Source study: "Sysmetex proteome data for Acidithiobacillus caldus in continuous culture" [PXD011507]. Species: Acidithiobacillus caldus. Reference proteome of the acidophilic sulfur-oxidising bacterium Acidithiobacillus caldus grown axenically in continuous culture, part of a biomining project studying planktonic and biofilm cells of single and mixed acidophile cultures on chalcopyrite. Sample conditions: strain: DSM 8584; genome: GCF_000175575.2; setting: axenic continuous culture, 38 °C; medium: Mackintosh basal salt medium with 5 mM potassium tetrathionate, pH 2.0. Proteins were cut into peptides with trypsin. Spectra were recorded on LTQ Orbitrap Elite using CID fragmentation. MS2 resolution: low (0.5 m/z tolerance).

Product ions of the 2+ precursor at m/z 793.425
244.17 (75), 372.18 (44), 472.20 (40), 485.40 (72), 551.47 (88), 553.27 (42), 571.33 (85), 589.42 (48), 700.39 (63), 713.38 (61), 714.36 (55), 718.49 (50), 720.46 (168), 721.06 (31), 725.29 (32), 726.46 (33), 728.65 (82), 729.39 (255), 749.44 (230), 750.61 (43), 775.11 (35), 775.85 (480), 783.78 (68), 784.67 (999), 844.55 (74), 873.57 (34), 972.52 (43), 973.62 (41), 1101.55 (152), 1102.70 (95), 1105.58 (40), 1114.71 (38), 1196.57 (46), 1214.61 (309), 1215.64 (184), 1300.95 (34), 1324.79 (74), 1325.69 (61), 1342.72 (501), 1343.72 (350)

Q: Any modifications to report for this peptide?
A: None.

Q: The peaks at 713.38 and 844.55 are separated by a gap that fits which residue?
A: Between the peaks lies a gap of 131.17, matching methionine (M), for which the residue mass is 131.04.

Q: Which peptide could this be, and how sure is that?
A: ERGEQLMQELKPK, probability 99%

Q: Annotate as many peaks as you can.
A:
| m/z | ion |
|---|---|
| 244.17 | y2 |
| 485.40 | y4 |
| 873.57 | y7 |
| 1114.71 | y9 |
| 729.39 | y12²⁺ |
| 472.20 | b4 |
| 713.38 | b6 |
| 844.55 | b7 |
| 972.52 | b8 |
| 1101.55 | b9 |
| 551.47 | b9²⁺ |
| 1214.61 | b10 |
| 1342.72 | b11 |
| 1196.57 | b10-H2O |
| 1324.79 | b11-H2O |
| 784.67 | parent-H2O²⁺ |
| 1102.70 | b9 13C |
| 1215.64 | b10 13C |
| 1343.72 | b11 13C |